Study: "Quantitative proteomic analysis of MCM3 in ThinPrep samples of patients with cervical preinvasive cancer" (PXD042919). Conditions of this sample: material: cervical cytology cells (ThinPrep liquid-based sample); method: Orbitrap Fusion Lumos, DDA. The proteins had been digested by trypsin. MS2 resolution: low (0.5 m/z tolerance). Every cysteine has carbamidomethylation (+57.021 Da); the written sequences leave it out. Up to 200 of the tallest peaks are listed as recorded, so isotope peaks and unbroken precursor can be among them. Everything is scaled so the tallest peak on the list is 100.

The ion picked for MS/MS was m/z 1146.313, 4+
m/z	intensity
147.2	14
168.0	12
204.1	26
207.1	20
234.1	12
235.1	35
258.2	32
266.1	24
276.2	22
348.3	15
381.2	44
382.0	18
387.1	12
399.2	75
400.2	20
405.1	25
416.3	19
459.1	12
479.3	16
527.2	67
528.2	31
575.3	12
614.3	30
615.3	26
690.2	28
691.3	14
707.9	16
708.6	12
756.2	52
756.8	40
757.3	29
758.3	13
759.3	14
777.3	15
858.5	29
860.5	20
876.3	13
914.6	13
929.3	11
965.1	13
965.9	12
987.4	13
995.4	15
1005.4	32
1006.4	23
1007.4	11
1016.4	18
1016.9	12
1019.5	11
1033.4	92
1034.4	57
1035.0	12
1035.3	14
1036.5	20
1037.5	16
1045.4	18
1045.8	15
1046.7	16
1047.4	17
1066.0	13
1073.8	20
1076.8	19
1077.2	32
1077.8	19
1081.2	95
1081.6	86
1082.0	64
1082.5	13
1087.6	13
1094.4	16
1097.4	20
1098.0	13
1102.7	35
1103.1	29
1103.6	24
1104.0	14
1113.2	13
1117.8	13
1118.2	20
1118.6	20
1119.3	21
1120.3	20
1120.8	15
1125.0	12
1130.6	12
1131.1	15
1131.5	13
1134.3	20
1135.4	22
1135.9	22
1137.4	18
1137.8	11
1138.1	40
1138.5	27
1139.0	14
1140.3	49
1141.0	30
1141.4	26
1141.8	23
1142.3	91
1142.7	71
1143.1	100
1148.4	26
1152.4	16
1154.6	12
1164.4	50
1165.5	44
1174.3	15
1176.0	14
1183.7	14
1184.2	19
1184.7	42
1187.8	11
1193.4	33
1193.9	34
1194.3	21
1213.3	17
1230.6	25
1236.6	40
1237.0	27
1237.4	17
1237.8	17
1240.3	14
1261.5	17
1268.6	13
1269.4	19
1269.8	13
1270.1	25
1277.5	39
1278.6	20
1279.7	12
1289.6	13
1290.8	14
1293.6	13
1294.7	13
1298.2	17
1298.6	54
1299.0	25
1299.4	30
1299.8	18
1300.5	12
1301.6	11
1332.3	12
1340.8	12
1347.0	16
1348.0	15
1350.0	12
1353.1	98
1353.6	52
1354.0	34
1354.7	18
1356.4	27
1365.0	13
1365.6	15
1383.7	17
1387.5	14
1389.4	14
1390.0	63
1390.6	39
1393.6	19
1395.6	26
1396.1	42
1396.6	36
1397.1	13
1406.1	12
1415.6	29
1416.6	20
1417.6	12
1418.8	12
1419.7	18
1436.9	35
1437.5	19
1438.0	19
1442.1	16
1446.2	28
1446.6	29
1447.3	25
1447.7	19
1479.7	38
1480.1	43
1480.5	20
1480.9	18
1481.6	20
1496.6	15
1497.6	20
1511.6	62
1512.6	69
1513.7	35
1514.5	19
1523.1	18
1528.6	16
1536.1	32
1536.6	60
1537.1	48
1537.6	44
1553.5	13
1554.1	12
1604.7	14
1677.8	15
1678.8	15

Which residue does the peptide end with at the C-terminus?
It is lysine (K).

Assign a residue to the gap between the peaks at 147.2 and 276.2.
That is a gap of 129.0, so it matches glutamate (E) (residue mass 129.0).

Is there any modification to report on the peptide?
The answer is no.

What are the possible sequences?
NFHQYSVEGGKETLTPSELRDLVTQQLPHLMPSNCGLEEK - high, 99%

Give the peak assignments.
147.2 is y1, 234.1 is a2, 276.2 is y2, 381.2 is b3-18, 387.1 is y3-18, 399.2 is b3, 400.2 is b3 M+1, 405.1 is y3, 527.2 is b4, 528.2 is b4 M+1, 575.3 is y5, 690.2 is b5, 691.3 is b5 M+1, 777.3 is b6, 876.3 is b7, 1005.4 is b8, 1006.4 is b8 M+1, 1016.4 is y9-17, 1033.4 is y9, 1034.4 is y9 M+1, 1045.4 is b9-17, 1102.7 is b29^3, 1137.8 is b20^2, 1140.3 is b30^3, 1164.4 is y10, 1165.5 is y10 M+1, 1193.4 is y32^3, 1236.6 is y33^3, 1277.5 is y11, 1278.6 is y11 M+1, 1289.6 is y22^2, 1298.6 is y35^3, 1415.6 is b25^2, 1446.2 is y25^2, 1480.1 is b26^2, 1511.6 is y13, 1512.6 is y13 M+1, 1536.6 is b27^2, 1553.5 is y27^2

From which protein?
Protein S100-A14 (S100A14, Q9HCY8), residues 28 to 67.